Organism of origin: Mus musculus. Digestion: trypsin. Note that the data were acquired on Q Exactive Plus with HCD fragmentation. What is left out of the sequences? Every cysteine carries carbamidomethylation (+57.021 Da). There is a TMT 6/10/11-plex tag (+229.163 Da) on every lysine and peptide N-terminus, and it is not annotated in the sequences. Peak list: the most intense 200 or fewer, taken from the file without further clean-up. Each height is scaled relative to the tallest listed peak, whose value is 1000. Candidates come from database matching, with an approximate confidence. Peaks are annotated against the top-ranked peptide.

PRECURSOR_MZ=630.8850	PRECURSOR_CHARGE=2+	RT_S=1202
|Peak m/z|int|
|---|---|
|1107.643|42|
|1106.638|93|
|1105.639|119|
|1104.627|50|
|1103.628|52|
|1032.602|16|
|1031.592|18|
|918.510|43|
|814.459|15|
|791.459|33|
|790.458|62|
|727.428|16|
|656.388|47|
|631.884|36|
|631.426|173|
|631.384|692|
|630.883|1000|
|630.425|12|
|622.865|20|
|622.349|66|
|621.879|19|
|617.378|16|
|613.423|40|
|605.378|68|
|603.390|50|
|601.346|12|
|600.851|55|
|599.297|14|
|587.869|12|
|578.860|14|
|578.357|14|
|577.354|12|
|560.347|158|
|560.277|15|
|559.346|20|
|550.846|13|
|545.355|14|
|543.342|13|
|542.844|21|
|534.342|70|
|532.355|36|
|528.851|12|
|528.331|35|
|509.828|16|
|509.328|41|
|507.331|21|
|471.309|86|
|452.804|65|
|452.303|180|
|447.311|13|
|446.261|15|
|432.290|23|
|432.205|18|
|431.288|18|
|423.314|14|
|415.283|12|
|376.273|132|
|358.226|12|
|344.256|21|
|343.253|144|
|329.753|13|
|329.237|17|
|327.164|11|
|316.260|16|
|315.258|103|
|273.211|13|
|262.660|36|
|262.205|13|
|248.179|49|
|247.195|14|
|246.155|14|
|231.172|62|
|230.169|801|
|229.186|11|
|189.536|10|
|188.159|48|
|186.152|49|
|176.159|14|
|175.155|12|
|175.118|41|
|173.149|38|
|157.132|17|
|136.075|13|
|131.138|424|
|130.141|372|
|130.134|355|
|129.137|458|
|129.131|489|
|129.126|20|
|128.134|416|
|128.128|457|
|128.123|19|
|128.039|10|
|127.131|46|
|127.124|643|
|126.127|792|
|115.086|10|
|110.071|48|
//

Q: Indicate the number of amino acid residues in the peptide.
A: A total of 8 residues.

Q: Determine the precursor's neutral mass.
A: Neutral mass = 2 × (m/z − 1.00728) = 1259.755 Da.

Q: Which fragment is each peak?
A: y1 +K (376.27), y2 +A (447.31), y3 +S (534.34), y4 +A (605.38), y6 +GQ (790.46), y7 +Q (918.51), b1 +L (343.25), b2 +Q (471.31), b3 +G (528.33), b4 +Q (656.39), b5 +A (727.43), b6 +S (814.46), a1 (315.26), p-H2O(2+) (621.88), p(2+) (630.88), tag ion (230.17), reporter ion (126.13), reporter ion (127.12), reporter ion (127.13), reporter ion (128.12), reporter ion (128.13), reporter ion (128.13), reporter ion (129.13), reporter ion (129.13), reporter ion (129.14), reporter ion (130.13), reporter ion (130.14), reporter ion (131.14), tag ion M+1 (231.17), a1 M+1 (316.26), b1 M+1 (344.26), p(2+) M+1 (631.38), p(2+) M+2 (631.88), y6 M+1 (791.46)

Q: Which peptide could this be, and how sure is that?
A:
  LQGQASAK, 99%